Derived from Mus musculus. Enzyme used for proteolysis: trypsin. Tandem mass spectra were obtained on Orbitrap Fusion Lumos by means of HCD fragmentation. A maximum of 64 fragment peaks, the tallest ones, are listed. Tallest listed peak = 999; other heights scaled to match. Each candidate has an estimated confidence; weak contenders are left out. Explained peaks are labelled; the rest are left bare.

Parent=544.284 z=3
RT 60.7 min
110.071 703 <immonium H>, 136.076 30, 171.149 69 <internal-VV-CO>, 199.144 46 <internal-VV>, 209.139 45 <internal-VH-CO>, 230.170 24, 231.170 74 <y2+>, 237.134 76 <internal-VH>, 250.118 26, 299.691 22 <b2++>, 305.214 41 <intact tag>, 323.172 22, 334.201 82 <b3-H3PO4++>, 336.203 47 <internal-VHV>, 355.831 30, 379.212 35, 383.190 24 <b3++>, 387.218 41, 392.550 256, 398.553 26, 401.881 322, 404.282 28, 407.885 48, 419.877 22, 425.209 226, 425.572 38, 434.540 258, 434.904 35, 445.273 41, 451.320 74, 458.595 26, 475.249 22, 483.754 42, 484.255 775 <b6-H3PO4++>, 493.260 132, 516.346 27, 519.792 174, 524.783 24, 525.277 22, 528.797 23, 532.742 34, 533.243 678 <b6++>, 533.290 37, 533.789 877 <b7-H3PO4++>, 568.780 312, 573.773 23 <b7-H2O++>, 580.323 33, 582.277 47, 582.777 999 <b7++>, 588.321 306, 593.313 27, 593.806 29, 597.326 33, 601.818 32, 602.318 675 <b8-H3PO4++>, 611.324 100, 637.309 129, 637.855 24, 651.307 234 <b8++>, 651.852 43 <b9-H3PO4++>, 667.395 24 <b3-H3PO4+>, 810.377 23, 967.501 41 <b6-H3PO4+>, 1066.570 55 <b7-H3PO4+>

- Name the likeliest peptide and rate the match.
  - [+304.2071]-RHS[+79.9663]GQDVHVVL (confidence 0.99)

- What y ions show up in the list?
  y2.

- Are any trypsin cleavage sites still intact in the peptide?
  Count: 1. Location: after R1.